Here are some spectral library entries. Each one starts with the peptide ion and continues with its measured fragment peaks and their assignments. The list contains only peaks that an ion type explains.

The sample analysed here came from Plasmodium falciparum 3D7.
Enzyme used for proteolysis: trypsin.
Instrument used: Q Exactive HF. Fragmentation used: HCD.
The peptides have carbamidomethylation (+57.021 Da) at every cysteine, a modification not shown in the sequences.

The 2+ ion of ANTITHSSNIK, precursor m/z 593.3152
[
[84.081, 686] [immonium K-17]
[86.097, 870] [immonium L/I]
[87.056, 320] [immonium N]
[110.072, 999] [immonium H]
[129.103, 645] [y1-18]
[130.087, 434] [y1-17]
[147.113, 537] [y1]
[158.093, 107] [a2]
[169.061, 298] [b2-17]
[186.087, 713] [b2]
[187.145, 272] [int(TI-28)]
[198.088, 77] [int(NT-18)]
[202.081, 135] [int(SN)]
[215.140, 145] [int(TI)]
[216.098, 126] [int(NT)]
[225.099, 140] [int(HS)]
[239.114, 219] [int(TH)]
[259.141, 97] [a3]
[260.196, 182] [y2]
[269.124, 402] [b3-18]
[287.136, 400] [b3]
[343.187, 120] [y6^2+]
[393.707, 150] [y7^2+]
[426.171, 104] [int(HSSN)]
[461.272, 180] [y4]
[548.300, 415] [y5]
[667.353, 111] [y6-18]
[685.359, 251] [y6]
[786.411, 498] [y7]
[1000.531, 96] [y9]
]
P(correct): 99%

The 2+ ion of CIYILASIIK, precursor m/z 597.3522
[
[84.081, 109] [immonium K-17]
[86.097, 623] [immonium L/I]
[129.102, 120] [y1-18]
[130.086, 53] [y1-17]
[133.043, 132] [a1]
[136.076, 183] [immonium Y]
[147.113, 124] [y1]
[173.129, 27] [int(SI-28)]
[183.113, 43] [int(SI-18)]
[185.128, 27] [int(LA)]
[199.181, 98] [int(IL-28)]
[201.124, 42] [int(SI)]
[227.176, 69] [int(IL)]
[246.127, 999] [a2]
[249.160, 95] [int(IY-28)]
[254.150, 107] [int(LAS-18)]
[260.197, 111] [y2]
[272.160, 70] [int(LAS)]
[274.122, 226] [b2]
[277.155, 114] [int(IY)]
[298.213, 31] [int(ILA)]
[373.279, 25] [y3]
[385.243, 66] [int(ILAS)]
[390.238, 65] [int(IYI)]
[437.184, 68] [b3]
[460.314, 49] [y4]
[461.274, 23] [int(YILA)]
[531.347, 50] [y5]
[644.431, 63] [y6]
[757.512, 44] [y7]
[920.576, 54] [y8]
]
P(correct): 99%

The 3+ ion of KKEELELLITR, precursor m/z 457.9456
[
[102.055, 357] [immonium E]
[129.103, 717] [b2^2+]
[158.092, 177] [y1-17]
[175.119, 741] [y1]
[258.145, 217] [b4^2+]
[259.141, 311] [y2-17]
[276.167, 486] [y2]
[368.227, 74] [b3-18]
[372.226, 73] [y3-17]
[389.251, 999] [y3]
[502.335, 809] [y4]
[610.351, 73] [b5-18]
[615.419, 397] [y5]
[740.385, 72] [b6-17]
[744.461, 117] [y6]
[757.412, 125] [b6]
]
P(correct): 99%

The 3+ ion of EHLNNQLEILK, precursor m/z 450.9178
[
[101.071, 188] [immonium Q]
[102.056, 235] [a1]
[110.071, 294] [immonium H]
[129.102, 678] [y1-18]
[130.086, 614] [y1-17]
[147.113, 999] [y1]
[215.139, 446] [int(LE-28)]
[242.186, 96] [y2-18]
[243.134, 561] [int(LE)]
[249.098, 801] [b2-18]
[260.197, 703] [y2]
[267.108, 603] [b2]
[295.637, 99] [b5-18^2+]
[296.130, 81] [b5-17^2+]
[304.642, 93] [b5^2+]
[352.198, 81] [a3]
[356.218, 159] [int(LEI)]
[362.181, 212] [b3-18]
[373.281, 211] [y3]
[380.193, 394] [b3]
[476.223, 149] [b4-18]
[484.312, 247] [y4-18]
[494.237, 176] [b4]
[502.323, 292] [y4]
[590.270, 105] [b5-18]
[608.282, 108] [b5]
[719.312, 91] [b6-17]
]
P(correct): 99%

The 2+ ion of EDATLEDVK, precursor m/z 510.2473
[
[72.081, 305] [immonium V]
[74.061, 126] [immonium T]
[84.045, 212] [immonium E-18]
[84.081, 428] [immonium K-17]
[86.097, 999] [immonium L/I]
[88.040, 52] [immonium D]
[101.108, 40] [immonium K]
[102.055, 160] [a1]
[129.102, 454] [y1-18]
[130.087, 184] [y1-17]
[147.113, 293] [y1]
[217.082, 67] [a2]
[227.067, 48] [b2-18]
[245.077, 94] [b2]
[246.181, 166] [y2]
[358.160, 75] [int(LED)]
[361.207, 48] [y3]
[399.150, 32] [b4-18]
[490.252, 66] [y4]
[603.338, 78] [y5]
[704.388, 43] [y6]
]
P(correct): 99%

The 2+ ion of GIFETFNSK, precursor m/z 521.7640
[
[74.061, 23] [immonium T]
[84.045, 54] [immonium E-18]
[84.081, 152] [immonium K-17]
[86.097, 740] [immonium L/I]
[87.056, 56] [immonium N]
[102.055, 60] [immonium E]
[120.081, 999] [immonium F]
[129.102, 215] [y1-18]
[130.086, 78] [y1-17]
[143.118, 600] [a2]
[147.113, 143] [y1]
[171.113, 91] [b2]
[202.082, 27] [int(NS)]
[216.134, 39] [y2-18]
[221.128, 50] [int(TF-28)]
[233.164, 75] [int(IF-28)]
[234.145, 96] [y2]
[249.123, 176] [int(TF)]
[261.159, 41] [int(IF)]
[262.118, 31] [int(FN)]
[277.118, 117] [int(FE)]
[330.177, 29] [y3-18]
[331.161, 54] [y3-17]
[348.187, 132] [y3]
[360.155, 53] [int(FET-18)]
[363.166, 19] [int(TFN)]
[378.165, 35] [int(FET)]
[478.227, 21] [y4-17]
[495.255, 67] [y4]
[596.303, 123] [y5]
[707.333, 37] [y6-18]
[725.347, 51] [y6]
[872.415, 39] [y7]
]
P(correct): 99%